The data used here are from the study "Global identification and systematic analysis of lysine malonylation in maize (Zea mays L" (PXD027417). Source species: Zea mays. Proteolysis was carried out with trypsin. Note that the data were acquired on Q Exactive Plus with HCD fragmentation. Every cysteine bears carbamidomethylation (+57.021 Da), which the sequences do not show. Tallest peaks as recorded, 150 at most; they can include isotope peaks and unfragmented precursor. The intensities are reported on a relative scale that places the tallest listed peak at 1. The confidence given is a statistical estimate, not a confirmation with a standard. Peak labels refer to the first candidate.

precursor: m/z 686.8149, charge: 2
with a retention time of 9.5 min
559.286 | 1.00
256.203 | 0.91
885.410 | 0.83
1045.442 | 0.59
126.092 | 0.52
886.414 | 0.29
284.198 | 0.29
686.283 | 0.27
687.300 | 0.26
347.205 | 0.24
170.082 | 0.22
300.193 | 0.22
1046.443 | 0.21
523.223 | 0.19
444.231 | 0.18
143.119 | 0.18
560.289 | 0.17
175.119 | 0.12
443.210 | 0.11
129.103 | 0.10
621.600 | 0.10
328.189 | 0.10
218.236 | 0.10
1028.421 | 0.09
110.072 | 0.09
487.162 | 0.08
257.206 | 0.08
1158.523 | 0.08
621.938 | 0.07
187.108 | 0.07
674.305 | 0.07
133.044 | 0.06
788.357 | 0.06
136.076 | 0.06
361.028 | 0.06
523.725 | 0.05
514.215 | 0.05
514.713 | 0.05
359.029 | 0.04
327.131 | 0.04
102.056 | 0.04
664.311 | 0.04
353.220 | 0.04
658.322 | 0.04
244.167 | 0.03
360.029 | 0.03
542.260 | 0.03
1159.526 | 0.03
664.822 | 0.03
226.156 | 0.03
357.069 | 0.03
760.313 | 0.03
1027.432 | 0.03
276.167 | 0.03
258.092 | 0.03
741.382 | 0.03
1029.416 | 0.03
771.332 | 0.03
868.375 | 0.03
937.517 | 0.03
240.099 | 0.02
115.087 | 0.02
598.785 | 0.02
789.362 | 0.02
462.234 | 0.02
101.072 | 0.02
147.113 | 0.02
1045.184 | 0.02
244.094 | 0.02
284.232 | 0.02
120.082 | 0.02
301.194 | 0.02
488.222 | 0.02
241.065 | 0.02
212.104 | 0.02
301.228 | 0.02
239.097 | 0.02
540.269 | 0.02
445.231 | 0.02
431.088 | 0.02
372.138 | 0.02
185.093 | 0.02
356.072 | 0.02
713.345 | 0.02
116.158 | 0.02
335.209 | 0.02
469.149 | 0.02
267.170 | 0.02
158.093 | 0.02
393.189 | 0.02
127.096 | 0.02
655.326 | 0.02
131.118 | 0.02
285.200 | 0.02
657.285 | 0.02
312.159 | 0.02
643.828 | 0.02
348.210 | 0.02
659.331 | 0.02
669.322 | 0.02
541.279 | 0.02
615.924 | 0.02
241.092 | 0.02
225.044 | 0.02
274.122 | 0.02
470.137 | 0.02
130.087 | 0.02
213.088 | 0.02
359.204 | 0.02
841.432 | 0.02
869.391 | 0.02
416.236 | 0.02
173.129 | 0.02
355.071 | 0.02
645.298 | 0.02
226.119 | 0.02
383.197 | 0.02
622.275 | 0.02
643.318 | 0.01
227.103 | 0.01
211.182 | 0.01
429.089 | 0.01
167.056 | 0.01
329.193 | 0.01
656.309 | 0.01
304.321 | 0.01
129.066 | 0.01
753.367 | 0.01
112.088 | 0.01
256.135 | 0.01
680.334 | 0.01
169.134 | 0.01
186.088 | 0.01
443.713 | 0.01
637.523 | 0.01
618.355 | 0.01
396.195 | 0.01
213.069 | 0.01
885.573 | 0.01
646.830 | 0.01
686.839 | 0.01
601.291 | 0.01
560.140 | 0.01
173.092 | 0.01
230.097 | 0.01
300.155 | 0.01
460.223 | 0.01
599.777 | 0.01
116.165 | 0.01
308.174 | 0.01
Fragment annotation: y1 +R 175.119; y2 +T 276.167; y3 +A 347.205; y4 +D 462.234; y5 +P 559.286; y7 +ND 788.357; y8 +P 885.410; y8 2+ 443.210; y9 +C 1045.442; y9 2+ 523.223; y10 +I 1158.523; b2 +K[Malonyl]I 328.189; b3 +C 488.222; y1-NH3 158.093; y3-H2O 329.193; y5-H2O 541.279; y5-NH3 542.260; y6-H2O 656.309; y6-NH3 657.285; y7-NH3 771.332; y8-NH3 868.375; y9-H2O 1027.432; y9-NH3 1028.421; y9-H2O 2+ 514.215; a1 187.108; a2 300.193; a3 460.223; internal AT 173.092; internal DP-CO 185.093; internal PN 212.104; internal DP 213.088; internal CP-CO 230.097; internal CP 258.092; internal IC 274.122; internal PND 327.131; internal CPN 372.138; internal CPND 487.162; imm R-NH3 112.088; imm C(cam) 133.044; a2 M+1 301.194; y3 M+1 348.210; y8 2+ M+1 443.713; y9-H2O 2+ M+1 514.713; y9 2+ M+1 523.725; y5 M+1 560.289; y7 M+1 789.362; y8-NH3 M+1 869.391; y8 M+1 886.414; y9-NH3 M+1 1029.416; y9 M+1 1046.443; y10 M+1 1159.526
Leading candidate: K[Malonyl]ICPNDPDATR
Certainty: 99%
Precursor error: +4.6 ppm; Explained intensity: 51%; Bonds covered: 9 of 10; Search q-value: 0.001